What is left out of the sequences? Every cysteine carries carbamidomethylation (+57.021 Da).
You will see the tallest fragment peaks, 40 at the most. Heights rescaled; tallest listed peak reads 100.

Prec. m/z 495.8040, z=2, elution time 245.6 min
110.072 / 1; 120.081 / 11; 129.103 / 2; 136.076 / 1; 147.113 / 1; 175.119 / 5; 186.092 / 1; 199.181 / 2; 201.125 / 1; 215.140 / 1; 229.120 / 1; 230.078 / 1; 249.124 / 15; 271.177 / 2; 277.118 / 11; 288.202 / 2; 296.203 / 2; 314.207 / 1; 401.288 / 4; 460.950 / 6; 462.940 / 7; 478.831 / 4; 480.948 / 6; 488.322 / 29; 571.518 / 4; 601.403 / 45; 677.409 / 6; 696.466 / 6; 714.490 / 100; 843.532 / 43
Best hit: FELLSLIR, near certain, 99%
Chemical formula: C47H79N11O12 | Monoisotopic mass: 989.5910 Da | Bond coverage: 7 of 7 | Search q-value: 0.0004 | Neutral mass: 989.593 Da | Residues the ladder does not order: none
What each peak is: 120.081 = F immonium, 175.119 = y1, 201.125 = int. LS, 249.124 = a2, 271.177 = y2-17, 277.118 = b2, 288.202 = y2, 314.207 = int. LLS, 401.288 = y3, 488.322 = y4, 601.403 = y5, 714.490 = y6, 843.532 = y7

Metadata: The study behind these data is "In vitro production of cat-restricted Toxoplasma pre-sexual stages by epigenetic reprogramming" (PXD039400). The study covers Homo sapiens and Toxoplasma gondii RH. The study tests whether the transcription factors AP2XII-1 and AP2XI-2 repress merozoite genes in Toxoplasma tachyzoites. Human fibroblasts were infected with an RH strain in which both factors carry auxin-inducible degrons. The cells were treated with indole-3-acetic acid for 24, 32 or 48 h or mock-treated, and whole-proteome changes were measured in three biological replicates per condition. Sample details: strain: RH AP2XII-1 mAID / AP2XI-2 mAID; material: infected human foreskin fibroblast cells; genotype: AP2XII-1 and AP2XI-2 conditional double knockdown (auxin-inducible degron); treatment: indole-3-acetic acid (AP2 depletion); time: 48 h; medium: DMEM with 10% fetal bovine serum. Peptides were generated by digestion with trypsin. Note that the instrument was Q Exactive HF.